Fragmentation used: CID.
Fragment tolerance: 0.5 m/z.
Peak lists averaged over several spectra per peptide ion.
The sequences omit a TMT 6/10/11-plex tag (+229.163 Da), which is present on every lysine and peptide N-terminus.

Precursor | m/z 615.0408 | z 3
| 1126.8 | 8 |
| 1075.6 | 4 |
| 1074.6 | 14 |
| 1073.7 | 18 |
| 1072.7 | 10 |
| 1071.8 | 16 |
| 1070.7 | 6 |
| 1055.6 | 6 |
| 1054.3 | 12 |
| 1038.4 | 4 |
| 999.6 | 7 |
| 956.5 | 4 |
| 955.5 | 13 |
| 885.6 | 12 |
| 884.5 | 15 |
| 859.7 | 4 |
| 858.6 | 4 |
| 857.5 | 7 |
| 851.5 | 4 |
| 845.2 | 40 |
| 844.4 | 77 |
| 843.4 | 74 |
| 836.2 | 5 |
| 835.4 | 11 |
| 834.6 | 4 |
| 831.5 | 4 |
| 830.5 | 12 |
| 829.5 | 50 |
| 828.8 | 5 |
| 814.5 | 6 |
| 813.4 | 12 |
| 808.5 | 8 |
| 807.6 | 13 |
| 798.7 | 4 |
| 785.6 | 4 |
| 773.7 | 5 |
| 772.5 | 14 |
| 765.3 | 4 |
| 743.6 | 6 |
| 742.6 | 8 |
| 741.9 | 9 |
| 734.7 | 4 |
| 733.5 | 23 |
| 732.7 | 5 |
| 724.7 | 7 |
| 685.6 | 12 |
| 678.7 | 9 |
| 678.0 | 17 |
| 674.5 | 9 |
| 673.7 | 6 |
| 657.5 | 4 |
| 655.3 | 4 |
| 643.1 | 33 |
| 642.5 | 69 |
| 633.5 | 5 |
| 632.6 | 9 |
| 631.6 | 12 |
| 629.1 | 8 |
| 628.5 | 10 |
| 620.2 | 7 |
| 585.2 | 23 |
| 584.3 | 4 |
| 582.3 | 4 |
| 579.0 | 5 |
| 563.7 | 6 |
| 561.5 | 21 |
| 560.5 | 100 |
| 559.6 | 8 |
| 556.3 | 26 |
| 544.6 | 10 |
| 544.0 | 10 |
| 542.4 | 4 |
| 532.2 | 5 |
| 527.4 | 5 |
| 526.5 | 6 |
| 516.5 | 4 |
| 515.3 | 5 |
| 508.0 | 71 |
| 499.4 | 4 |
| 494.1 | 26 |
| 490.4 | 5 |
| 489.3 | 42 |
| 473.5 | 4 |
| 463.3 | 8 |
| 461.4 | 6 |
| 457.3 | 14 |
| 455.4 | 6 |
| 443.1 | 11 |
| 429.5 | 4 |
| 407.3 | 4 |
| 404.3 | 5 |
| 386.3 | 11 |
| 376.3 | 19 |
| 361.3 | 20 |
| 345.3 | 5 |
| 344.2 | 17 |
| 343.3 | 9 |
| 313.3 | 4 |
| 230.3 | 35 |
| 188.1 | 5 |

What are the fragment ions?
376.3 y1 +K | 463.3 y2 +S | 560.5 y3 +P | 631.6 y4 +A | 829.5 y6 +PT | 678.0 y9++ +APK | 741.9 y10++ +Q | 361.3 b1 +M | 489.3 b2 +Q | 657.5 b4 +AP | 508.0 b5++ +K | 556.3 b6++ +P | 461.4 a2 | 642.5 y8++ or b8++ | 490.4 b2 M+1 | 561.5 y3 M+1 | 830.5 y6 M+1

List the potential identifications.
  MQAPKPTAPSK: 0.99

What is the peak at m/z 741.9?
At m/z 741.9 the ion is y10++, which denotes the last 10 residues (QAPKPTAPSK), charge 2+.

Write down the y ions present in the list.
y1, y2, y3, y4, y6, y9 and y10.